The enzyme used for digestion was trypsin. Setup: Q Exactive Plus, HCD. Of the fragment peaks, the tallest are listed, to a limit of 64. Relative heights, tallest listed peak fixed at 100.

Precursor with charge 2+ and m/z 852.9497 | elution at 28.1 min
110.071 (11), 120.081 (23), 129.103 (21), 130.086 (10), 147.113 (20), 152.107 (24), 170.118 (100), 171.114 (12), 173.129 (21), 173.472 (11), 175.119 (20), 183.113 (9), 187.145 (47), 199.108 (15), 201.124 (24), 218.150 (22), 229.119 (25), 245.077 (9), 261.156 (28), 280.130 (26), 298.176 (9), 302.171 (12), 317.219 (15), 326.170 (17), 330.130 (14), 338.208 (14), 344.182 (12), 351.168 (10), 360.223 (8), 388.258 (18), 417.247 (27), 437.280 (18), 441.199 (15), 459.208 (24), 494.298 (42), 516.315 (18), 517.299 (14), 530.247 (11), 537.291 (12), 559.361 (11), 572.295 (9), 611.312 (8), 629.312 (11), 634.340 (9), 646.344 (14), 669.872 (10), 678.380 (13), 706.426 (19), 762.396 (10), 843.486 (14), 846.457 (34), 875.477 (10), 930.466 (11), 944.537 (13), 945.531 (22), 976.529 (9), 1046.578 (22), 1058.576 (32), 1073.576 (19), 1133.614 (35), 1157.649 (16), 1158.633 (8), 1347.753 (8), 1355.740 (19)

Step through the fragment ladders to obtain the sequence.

With a charge of 2+, the precursor at m/z 852.9497 amounts to 1703.885 Da as a neutral molecule.

y series, C-terminal residue first, counted from water plus a proton (19.018):
y1 147.113: +128.095 = K
y2 218.150: +71.037 = A
y3 317.219: +99.069 = V
y4 388.258: +71.039 = A
y5 517.299: +129.041 = E
y6 646.344: +129.045 = E
y8 846.457: +200.113 = a gap that could be L/I + S, or T + V
y9 945.531: +99.074 = V
y10 1046.578: +101.047 = T
y11 1133.614: +87.036 = S
y ion 1347.753: +214.139 = a gap that could be L/I + T
Taking the last y ion from MH+ leaves 357.14 = an unresolved gap

With a proton (1.007) as the starting point, the b ladder from the N-terminus reads:
b2 229.119: +228.112 = a gap that could be D + L/I, or E + V, or M + P
b ion 572.295: +343.176 = an unresolved gap

The complement of y 1347.753 lies 129.03 from b 229.119: E

What the steps support is <gap 228.112>E<gap 214.139>STV<gap 200.113>EEAVAK; they leave the rest open.

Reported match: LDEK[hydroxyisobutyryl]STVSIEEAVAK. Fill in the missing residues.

Gap 228.112 -> LD (228.111)
Gap 214.139 -> K[hydroxyisobutyryl] (214.132)
Gap 200.113 -> SI (200.116)
Peptide mass: 1703.883 Da (calculated).

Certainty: highly likely
Fragment annotation:
ion	m/z
y1-18	129.103
y1-17	130.086
y1	147.113
a2	201.124
y2	218.150
b2	229.119
y3	317.219
internal-EEA	330.130
y4	388.258
internal-DEK[hydroxyisobutyryl]-18	441.199
internal-DEK[hydroxyisobutyryl]	459.208
y5	517.299
b4	572.295
y6-17	629.312
y6	646.344
y8	846.457
y9	945.531
y10	1046.578
y11	1133.614
y12	1347.753